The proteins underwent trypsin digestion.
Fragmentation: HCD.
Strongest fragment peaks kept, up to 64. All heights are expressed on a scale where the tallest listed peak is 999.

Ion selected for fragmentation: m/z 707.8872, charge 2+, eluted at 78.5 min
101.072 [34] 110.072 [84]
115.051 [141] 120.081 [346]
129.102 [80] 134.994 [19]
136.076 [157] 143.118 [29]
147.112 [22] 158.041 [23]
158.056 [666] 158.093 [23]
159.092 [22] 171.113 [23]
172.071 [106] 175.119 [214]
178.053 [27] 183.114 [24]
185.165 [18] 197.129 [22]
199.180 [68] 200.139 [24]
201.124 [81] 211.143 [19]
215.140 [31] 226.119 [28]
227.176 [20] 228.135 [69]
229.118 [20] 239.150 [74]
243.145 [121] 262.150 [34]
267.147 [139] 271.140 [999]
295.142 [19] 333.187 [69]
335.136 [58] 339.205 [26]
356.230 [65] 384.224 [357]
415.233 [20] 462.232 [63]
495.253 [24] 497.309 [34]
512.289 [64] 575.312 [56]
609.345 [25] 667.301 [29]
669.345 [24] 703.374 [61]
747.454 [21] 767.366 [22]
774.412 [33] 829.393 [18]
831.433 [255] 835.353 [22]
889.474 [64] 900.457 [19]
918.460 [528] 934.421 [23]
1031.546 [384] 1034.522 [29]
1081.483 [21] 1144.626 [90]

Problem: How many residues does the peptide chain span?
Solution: 13 amino acid residues.

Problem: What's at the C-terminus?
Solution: R, that is, arginine.

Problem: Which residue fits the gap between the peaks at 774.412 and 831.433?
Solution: With a residue mass of 57.021, glycine (G) matches the gap of 57.021.

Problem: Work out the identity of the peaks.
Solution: [(175.119, "y1 +R"), (262.150, "y2 +S"), (333.187, "y3 +A"), (462.232, "y4 +E"), (575.312, "y5 +L"), (703.374, "y6 +Q"), (774.412, "y7 +A"), (831.433, "y8 +G"), (918.460, "y9 +S"), (1031.546, "y10 +L"), (1144.626, "y11 +L"), (158.056, "b1 +[Carbamyl]-N"), (271.140, "b2 +L"), (384.224, "b3 +L"), (497.309, "b4 +L"), (158.093, "y1-NH3"), (900.457, "y9-H2O"), (243.145, "a2"), (356.230, "a3"), (183.114, "int. LS-H2O"), (199.180, "int. LL-CO"), (201.124, "int. LS"), (227.176, "int. LL"), (101.072, "imm(Q)")]

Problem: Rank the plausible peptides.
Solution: [Carbamyl]-NLLLSGAQLEASR
Certainty: 99%

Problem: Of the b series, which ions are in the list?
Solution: b1, b2, b3 and b4.